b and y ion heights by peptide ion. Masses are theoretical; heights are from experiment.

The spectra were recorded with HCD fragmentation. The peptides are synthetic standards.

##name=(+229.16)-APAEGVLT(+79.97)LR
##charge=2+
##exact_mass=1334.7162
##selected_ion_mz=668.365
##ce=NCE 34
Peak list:
301.207  100 "b(1)"
175.119  63 "y(1)"
288.203  60 "y(2)"
754.430  27 "b(6)"
598.340  21 "b(4)"
655.361  19 "b(5)"
469.297  10 "b(3)"
867.514  10 "b(7)"
398.260  3 "b(2)"

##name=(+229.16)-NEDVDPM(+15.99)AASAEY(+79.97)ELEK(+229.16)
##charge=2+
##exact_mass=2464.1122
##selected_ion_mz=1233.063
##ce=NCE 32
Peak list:
802.378  100 "b(5)"
588.283  29 "b(3)"
376.276  25 "y(1)"
687.351  13 "b(4)"
1663.749  10 "y(12)"
505.318  8 "y(2)"
618.402  8 "y(3)"
344.213  7 "b(1)"
473.256  7 "b(2)"
1277.586  7 "y(8)"
990.475  6 "y(5)"
1188.540  6 "b(9)"
1190.554  5 "y(7)"
747.445  4 "y(4)"
1348.624  4 "y(9)"
1046.466  3 "b(7)"
1419.661  3 "y(10)"
1117.503  2 "b(8)"
1119.517  2 "y(6)"
1778.776  2 "y(13)"

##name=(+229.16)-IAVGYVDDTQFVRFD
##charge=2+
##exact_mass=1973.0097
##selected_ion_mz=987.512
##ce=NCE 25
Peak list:
912.457  100 "y(7)"
1062.567  86 "b(8)"
920.993  68 "b(14)^2"
947.540  61 "b(7)"
343.254  50 "b(1)"
1027.484  49 "y(8)"
847.459  47 "b(13)^2"
513.360  38 "b(3)"
1461.664  35 "y(12)"
414.291  32 "b(2)"
733.445  21 "b(5)"
1142.511  15 "y(9)"
1631.770  15 "y(14)"
832.513  14 "b(6)"
1560.733  13 "y(13)"
1241.580  11 "y(10)"
1404.643  11 "y(11)"
570.381  9 "b(4)"
437.214  6 "y(3)"

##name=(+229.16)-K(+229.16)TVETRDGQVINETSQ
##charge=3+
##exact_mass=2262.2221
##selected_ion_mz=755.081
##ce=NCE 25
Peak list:
644.885  100 "b(7)^2"
234.108  66 "y(2)"
1015.568  56 "b(14)^2"
147.076  52 "y(1)"
965.044  48 "b(13)^2"
843.501  46 "b(11)^2"
1059.084  35 "b(15)^2"
786.959  26 "b(10)^2"
335.156  21 "y(3)"
900.523  21 "b(12)^2"
737.425  16 "b(9)^2"
578.242  12 "y(5)"
458.797  10 "b(4)^2"
975.474  10 "y(9)"
587.371  7 "b(6)^2"
394.276  5 "b(3)^2"
691.326  5 "y(6)"
464.199  4 "y(4)"
344.742  3 "b(2)^2"
673.396  3 "b(8)^2"
790.394  3 "y(7)"
294.218  2 "b(1)^2"
1347.650  2 "y(12)"

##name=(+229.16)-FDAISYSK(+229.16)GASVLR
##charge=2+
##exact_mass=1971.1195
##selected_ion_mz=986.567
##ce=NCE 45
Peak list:
492.266  100 "b(2)"
175.119  38 "y(1)"
563.303  35 "b(3)"
377.239  17 "b(1)"
676.387  14 "b(4)"
763.419  10 "b(5)"
602.362  7 "y(6)"
288.203  6 "y(2)"
474.303  4 "y(4)"
387.271  3 "y(3)"
749.919  3 "b(10)^2"
926.482  3 "b(6)"
1013.514  3 "b(7)"
1046.652  3 "y(8)"
1296.747  3 "y(10)"
714.400  2 "b(9)^2"
959.620  2 "y(7)"
1480.869  2 "y(12)"

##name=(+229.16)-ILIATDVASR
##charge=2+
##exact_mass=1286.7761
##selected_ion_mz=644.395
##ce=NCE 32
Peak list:
432.257  100 "y(4)"
856.534  91 "b(6)"
945.536  66 "y(9)"
343.254  53 "b(1)"
456.338  38 "b(2)"
832.452  31 "y(8)"
569.422  28 "b(3)"
719.368  28 "y(7)"
175.119  23 "y(1)"
640.460  15 "b(4)"
955.603  14 "b(7)"
1026.640  14 "b(8)"
1113.672  9 "b(9)"
648.331  8 "y(6)"
741.507  6 "b(5)"
333.188  5 "y(3)"
547.283  4 "y(5)"
262.151  3 "y(2)"